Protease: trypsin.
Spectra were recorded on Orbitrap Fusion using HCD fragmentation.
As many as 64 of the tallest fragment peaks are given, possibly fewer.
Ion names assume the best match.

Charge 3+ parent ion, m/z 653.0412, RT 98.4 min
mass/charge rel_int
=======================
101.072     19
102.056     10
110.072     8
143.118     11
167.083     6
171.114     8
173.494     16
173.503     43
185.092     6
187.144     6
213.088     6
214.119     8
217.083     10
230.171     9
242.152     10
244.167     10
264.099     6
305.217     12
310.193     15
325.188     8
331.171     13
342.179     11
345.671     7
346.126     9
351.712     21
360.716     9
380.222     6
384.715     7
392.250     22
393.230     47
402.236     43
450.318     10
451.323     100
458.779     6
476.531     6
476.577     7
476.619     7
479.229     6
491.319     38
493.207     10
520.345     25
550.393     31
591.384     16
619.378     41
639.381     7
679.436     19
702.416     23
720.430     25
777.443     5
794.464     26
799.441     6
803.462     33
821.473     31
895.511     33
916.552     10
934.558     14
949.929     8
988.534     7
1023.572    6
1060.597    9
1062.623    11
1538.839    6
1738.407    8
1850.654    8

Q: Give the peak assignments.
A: 451.323 y(1), 550.393 y(2), 679.436 y(3), 794.464 y(4), 895.511 y(5), 1023.572 y(6), 392.250 b(1), 491.319 b(2), 619.378 b(3), 720.430 b(4), 821.473 b(5), 934.558 b(6), 1062.623 b(7), 777.443 y(4)-NH3, 702.416 b(4)-H2O, 803.462 b(5)-H2O, 916.552 b(6)-H2O, 591.384 a(3), 217.083 internal-TD, 242.152 internal-LQ, 346.126 internal-TDE, 101.072 immonium Q, 102.056 immonium E, 305.217 tag ion

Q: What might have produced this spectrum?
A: [TMTpro]-SVQTTLQTDEVK[TMTpro] - confident

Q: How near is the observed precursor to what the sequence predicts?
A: Theoretical m/z 653.0414; mass error -0.4 ppm.

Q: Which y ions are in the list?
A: y1, y2, y3, y4, y5 and y6.

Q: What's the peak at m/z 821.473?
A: m/z: 821.473 | Ion: b(5) | Description: the first 5 residues (SVQTT), charge 1+